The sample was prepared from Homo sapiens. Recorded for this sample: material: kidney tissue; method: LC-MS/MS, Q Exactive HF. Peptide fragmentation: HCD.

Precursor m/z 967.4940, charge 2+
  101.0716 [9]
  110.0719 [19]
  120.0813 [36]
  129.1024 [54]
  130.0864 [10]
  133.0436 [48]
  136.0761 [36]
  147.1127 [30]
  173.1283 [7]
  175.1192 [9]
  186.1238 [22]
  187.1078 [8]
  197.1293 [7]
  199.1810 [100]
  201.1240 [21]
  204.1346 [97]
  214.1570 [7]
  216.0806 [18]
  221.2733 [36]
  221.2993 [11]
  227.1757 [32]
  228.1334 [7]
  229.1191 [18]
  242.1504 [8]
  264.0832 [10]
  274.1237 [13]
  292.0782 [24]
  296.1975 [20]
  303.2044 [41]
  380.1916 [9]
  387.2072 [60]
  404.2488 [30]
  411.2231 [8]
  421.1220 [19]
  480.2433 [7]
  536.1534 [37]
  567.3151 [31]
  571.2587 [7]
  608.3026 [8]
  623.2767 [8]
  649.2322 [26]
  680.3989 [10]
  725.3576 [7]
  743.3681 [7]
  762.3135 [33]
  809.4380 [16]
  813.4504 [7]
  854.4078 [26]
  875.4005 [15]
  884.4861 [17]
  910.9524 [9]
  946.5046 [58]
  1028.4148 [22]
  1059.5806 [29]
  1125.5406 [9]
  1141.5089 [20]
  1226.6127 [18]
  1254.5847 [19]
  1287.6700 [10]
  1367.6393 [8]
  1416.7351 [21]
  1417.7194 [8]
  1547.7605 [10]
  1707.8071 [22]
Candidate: IIC[Carbamidomethyl]MEDLIHEIYTVGK (prob. 99%)
Chemical formula: C86H140N20O26S2
Precursor mass error: +2.3 ppm
Cleavages seen: 14 of 15
Protein: Large ribosomal subunit protein uL30 (RPL7, P18124)
Location: 184-199
Organism: Homo sapiens
Observed mass: 1932.973 Da
Explained peaks:
| m/z | ion |
|---|---|
| 199.1810 | a2 |
| 204.1346 | y2 |
| 387.2072 | b3 |
| 946.5046 | y8 |
| 129.1024 | y1-H2O |
| 133.0436 | Imm-C(cam) |
| 303.2044 | y3 |
| 136.0761 | Imm-Y |
| 762.3135 | b6 |
| 227.1757 | b2 |
| 567.3151 | y5 |
| 404.2488 | y4 |
| 147.1127 | y1 |
| 1059.5806 | y9 |
| 854.4078 | y14(2+) |
| 292.0782 | int(C[Carbamidomethyl]M) |
| 186.1238 | y2-H2O |
| 1707.8071 | y14 |
| 1416.7351 | y12 |
| 201.1240 | int(TV) |
| 1254.5847 | b10 |
| 421.1220 | int(C[Carbamidomethyl]ME) |
| 110.0719 | Imm-H |
| 229.1191 | int(DL) |
| 809.4380 | y7 |
| 875.4005 | b7 |
| 274.1237 | int(IC[Carbamidomethyl]) |
| 1547.7605 | y13 |
| 264.0832 | int(C[Carbamidomethyl]M-CO) |
| 130.0864 | y1-NH3 |
| 680.3989 | y6 |
| 1125.5406 | b9 |
| 380.1916 | int(IHE) |
| 910.9524 | y15(2+) |
| 187.1078 | y2-NH3 |
| 173.1283 | int(TV-CO) |